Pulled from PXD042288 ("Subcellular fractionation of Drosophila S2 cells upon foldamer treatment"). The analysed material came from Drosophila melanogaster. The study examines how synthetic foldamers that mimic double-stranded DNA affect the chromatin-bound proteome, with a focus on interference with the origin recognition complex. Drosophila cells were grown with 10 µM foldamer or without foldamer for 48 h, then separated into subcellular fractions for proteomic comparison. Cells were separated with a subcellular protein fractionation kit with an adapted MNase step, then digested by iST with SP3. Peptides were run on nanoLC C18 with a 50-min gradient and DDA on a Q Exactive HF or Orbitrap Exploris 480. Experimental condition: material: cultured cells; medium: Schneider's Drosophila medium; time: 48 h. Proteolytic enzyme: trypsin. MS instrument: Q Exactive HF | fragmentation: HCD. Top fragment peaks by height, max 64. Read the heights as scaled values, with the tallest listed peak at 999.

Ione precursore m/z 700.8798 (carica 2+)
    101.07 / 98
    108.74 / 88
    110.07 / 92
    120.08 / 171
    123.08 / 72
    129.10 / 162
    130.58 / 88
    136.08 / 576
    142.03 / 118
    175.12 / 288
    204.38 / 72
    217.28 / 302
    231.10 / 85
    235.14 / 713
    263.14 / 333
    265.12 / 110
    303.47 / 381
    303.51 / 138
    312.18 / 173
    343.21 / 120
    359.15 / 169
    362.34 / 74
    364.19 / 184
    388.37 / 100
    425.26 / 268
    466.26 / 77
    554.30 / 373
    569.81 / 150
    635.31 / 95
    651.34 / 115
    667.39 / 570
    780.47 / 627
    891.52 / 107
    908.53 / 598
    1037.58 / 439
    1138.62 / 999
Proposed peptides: {"VYTEQLLELHR": "99%"}
PTMs: none | Elemental formula: C63H101N17O19 | Calculated mass: 1399.7460 Da | Share of listed intensity explained: 77% | Protein: Geranylgeranyl pyrophosphate synthase (qm, O61539) | Location: 126-136 | Neutral mass: 1399.745 Da | Order not fixed by the main ion series: none
Labelled peaks: 1138.62 [y9], 235.14 [a2], 780.47 [y6], 908.53 [y7], 136.08 [imm. Y], 667.39 [y5], 1037.58 [y8], 554.30 [y4], 263.14 [b2], 175.12 [y1], 425.26 [y3], 364.19 [b3], 312.18 [y2], 359.15 [internal-TEQ], 569.81 [y9++], 651.34 [y10++], 265.12 [internal-YT], 891.52 [y7-NH3], 101.07 [imm. Q], 110.07 [imm. H], 231.10 [internal-TE]